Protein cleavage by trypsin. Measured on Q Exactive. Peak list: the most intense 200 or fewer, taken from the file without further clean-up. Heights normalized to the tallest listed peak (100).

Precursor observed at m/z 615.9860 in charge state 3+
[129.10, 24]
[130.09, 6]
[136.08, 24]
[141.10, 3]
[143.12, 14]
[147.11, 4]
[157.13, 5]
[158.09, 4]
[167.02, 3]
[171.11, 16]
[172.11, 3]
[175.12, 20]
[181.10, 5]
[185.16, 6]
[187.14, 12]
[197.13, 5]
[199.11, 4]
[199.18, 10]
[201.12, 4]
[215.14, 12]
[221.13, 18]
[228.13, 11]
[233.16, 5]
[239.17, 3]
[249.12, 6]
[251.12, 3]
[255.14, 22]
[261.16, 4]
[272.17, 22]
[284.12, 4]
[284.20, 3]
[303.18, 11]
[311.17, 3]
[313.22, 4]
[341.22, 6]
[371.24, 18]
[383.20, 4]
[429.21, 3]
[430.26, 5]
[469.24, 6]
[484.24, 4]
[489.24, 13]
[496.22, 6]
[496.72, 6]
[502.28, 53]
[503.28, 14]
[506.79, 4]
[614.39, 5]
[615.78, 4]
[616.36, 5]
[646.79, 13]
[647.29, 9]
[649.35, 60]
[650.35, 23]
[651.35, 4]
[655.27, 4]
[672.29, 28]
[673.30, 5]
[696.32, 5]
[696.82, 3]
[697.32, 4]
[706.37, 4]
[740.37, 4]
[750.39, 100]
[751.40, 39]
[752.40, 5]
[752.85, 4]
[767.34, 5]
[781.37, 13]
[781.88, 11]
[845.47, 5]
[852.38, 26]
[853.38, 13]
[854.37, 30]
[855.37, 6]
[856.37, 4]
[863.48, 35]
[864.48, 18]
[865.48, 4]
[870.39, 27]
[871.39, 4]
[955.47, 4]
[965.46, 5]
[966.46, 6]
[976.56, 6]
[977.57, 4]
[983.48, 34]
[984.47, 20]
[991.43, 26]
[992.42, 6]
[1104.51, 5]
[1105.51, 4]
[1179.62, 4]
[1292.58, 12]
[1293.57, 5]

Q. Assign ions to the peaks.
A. 158.09 y(1)-17, 171.11 int PT-28, 172.11 int PT-28 isotope, 175.12 y(1), 181.10 int PT-18, 187.14 int TL-28, 197.13 int VP, 199.11 int PT, 215.14 int TL, 221.13 int TF-28, 249.12 int TF, 255.14 y(2)-17, 272.17 y(2), 371.24 y(3), 429.21 b(4), 502.28 y(4), 503.28 y(4) isotope, 649.35 y(5), 650.35 y(5) isotope, 651.35 y(5) 2nd isotope, 655.27 b(6)-17, 672.29 b(6), 673.30 b(6) isotope, 750.39 y(6), 751.40 y(6) isotope, 752.40 y(6) 2nd isotope, 845.47 y(7)-18, 852.38 b(8)-18, 853.38 b(8)-18 isotope, 863.48 y(7), 864.48 y(7) isotope, 865.48 y(7) 2nd isotope, 870.39 b(8), 871.39 b(8) isotope, 965.46 b(9)-18, 966.46 b(9)-18 isotope, 976.56 y(8), 977.57 y(8) isotope, 983.48 b(9)

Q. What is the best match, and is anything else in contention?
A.
1. KNADNEPTLITFMVPR (99%)

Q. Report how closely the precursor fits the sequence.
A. With a calculated m/z of 615.9891, the error comes to -5.0 ppm.

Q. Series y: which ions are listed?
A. y1, y2, y3, y4, y5, y6, y7 and y8.

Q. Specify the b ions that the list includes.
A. b4, b6, b8 and b9.

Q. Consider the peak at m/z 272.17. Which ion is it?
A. The ion y(2) gives the peak at m/z 272.17; it corresponds to the last 2 residues (PR), charge 1+.